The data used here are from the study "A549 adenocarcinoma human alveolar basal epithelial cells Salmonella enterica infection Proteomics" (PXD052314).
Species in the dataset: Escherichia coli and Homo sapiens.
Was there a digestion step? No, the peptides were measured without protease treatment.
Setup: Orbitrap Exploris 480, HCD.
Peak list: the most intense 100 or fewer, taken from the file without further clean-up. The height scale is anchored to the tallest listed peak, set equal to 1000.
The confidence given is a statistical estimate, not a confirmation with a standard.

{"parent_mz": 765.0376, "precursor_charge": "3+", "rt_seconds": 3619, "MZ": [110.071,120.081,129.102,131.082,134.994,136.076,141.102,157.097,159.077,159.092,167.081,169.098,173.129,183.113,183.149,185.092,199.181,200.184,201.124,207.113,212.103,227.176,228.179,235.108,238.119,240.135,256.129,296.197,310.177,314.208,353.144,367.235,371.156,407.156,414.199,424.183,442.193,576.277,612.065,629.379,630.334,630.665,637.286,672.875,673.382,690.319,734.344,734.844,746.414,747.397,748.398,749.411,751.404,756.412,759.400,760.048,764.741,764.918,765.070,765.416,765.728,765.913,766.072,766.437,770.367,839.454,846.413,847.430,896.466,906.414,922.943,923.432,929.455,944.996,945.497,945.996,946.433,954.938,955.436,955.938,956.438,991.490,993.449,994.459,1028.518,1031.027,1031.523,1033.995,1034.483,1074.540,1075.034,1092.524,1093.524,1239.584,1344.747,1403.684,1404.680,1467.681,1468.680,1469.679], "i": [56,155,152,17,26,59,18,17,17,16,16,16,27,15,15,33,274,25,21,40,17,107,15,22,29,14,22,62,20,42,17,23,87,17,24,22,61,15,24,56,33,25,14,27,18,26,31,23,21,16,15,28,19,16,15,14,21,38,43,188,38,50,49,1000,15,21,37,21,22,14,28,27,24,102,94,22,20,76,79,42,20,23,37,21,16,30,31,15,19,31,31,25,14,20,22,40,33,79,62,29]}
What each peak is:
110.07,immonium H
120.08,immonium F
129.10,internal-GV-28
131.08,internal-SA-28
136.08,immonium Y
141.10,internal-AP-28
157.10,internal-GV
159.08,internal-SA
167.08,internal-PS-18
169.10,internal-AP
173.13,internal-IS-28
183.11,internal-IS-18
185.09,internal-PS
199.18,a2
200.18,a2 13C
201.12,internal-IS
227.18,b2
228.18,b2 13C
238.12,internal-SAP-18
256.13,internal-SAP
296.20,b3-18
310.18,y2
314.21,b3
367.24,b4-18
371.16,internal-PSAD
442.19,internal-PSADA
576.28,y4
690.32,y5
734.34,y12^2
734.84,y12^2 13C
846.41,y7
906.41,y16^2
922.94,y17-64^2
929.46,y8-64
946.43,y17-17^2
954.94,y17^2
955.44,y17^2 13C
955.94,y17^2 13C2
956.44,y17^2 13C3
993.45,y8
994.46,y8 13C
1028.52,y9-64
1092.52,y9
1093.52,y9 13C
1239.58,y10
1403.68,y12-64
1404.68,y12-64 13C
1467.68,y12
1468.68,y12 13C
1469.68,y12 13C2
Candidates: {"IISAPSADAPMFVM(+15.99)GVNHEKY": 0.99}
Mods: oxidation on M14
Theoretical neutral mass: 2292.0919 Da
Precursor mass error: -0.4 ppm
Intensity explained: 47%
Bond coverage: 12 of 20
Observed mass: 2292.091 Da